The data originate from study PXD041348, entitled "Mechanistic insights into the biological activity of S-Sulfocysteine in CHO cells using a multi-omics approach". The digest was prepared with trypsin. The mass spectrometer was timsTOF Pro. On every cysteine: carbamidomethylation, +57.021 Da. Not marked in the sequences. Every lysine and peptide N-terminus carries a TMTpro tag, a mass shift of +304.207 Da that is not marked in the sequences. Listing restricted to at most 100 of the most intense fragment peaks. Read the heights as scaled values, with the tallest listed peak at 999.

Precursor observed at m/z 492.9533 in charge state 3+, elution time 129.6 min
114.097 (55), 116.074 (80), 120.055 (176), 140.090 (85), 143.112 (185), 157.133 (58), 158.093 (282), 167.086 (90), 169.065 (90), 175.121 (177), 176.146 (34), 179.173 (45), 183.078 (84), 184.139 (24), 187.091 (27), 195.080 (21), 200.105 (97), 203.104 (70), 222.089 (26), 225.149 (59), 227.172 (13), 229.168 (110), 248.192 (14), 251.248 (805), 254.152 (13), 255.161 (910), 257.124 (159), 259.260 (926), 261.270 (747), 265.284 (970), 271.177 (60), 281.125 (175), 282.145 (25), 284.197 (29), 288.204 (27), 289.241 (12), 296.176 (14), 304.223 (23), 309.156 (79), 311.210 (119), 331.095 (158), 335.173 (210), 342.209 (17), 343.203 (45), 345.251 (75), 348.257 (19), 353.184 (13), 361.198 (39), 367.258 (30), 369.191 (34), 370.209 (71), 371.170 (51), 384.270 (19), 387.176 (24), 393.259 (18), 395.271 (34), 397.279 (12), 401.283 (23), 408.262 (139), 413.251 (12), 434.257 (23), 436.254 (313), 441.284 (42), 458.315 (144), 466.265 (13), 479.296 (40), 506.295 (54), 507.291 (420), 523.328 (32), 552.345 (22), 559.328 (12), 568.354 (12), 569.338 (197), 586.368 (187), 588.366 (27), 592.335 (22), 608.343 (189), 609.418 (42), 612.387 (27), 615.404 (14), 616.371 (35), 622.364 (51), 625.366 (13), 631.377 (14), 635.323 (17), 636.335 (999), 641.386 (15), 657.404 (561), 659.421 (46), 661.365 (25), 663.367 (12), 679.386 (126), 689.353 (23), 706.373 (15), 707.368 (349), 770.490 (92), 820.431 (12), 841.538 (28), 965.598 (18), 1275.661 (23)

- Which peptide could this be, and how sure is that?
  {"MAEAIAQGLIR": "secure, 99%"}

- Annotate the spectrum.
  158.093 y1-NH3; 175.121 y1; 257.124 internal AQG; 271.177 y2-NH3; 284.197 internal GLI; 288.204 y2; 370.209 internal IAQG; 401.283 y3; 408.262 a1; 436.254 b1; 441.284 y4-NH3; 458.315 y4; 479.296 a2; 507.291 b2; 569.338 y5-NH3; 586.368 y5; 608.343 a3; 636.335 b3; 657.404 y6; 689.353 b4-H2O; 707.368 b4; 770.490 y7; 841.538 y8

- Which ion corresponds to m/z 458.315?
  m/z 458.315 is assigned as y4, that is, the last 4 residues (GLIR), charge 1+.

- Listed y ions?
  y1, y2, y3, y4, y5, y6, y7 and y8.